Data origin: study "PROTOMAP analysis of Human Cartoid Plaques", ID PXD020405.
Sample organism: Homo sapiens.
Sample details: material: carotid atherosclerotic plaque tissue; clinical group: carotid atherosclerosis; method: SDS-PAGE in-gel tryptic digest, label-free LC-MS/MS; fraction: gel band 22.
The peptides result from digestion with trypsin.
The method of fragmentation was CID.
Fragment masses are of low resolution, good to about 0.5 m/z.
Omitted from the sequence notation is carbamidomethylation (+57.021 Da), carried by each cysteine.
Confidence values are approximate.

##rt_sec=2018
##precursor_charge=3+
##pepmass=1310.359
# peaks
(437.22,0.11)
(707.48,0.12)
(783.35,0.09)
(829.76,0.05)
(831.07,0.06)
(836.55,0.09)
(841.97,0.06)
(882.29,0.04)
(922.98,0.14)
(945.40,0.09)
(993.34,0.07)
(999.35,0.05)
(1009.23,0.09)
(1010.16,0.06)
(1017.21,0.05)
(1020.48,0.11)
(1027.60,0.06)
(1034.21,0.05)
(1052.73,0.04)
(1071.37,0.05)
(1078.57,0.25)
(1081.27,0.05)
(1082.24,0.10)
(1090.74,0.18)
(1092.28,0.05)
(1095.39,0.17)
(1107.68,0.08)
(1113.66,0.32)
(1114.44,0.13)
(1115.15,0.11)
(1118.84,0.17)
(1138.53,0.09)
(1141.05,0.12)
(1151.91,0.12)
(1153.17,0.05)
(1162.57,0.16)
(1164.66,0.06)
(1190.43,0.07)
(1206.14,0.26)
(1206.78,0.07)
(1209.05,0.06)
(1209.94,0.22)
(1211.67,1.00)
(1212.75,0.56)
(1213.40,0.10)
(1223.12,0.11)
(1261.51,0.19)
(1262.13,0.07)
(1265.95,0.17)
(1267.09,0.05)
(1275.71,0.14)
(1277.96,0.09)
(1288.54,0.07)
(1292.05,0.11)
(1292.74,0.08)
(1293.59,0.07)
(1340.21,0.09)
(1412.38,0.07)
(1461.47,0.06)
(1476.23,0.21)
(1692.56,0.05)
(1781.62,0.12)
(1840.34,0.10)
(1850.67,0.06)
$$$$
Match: RLLDAGADTNAQDHSGRTPLHTAVTADAQGVFQILIR
ID confidence: long shot, 25%
Next best: AIVFEIM[+15.9949]EAGEPTGPILGAEALPGGLRTLPQ[+0.9840]EPGKPQK, long shot, 10%; AIVFEIM[+15.9949]EAGEPTGPILGAEALPGGLRTLPQEPGKPQK isolated at M+1, long shot, 5%
Measured neutral mass: 3928.055 Da
Peak annotations (best match): 1113.66 -> b21^2+ | 1078.57 -> y30^3+ | 945.40 -> y8 | 783.35 -> b15^2+ | 1027.60 -> b10 | 1164.66 -> b22^2+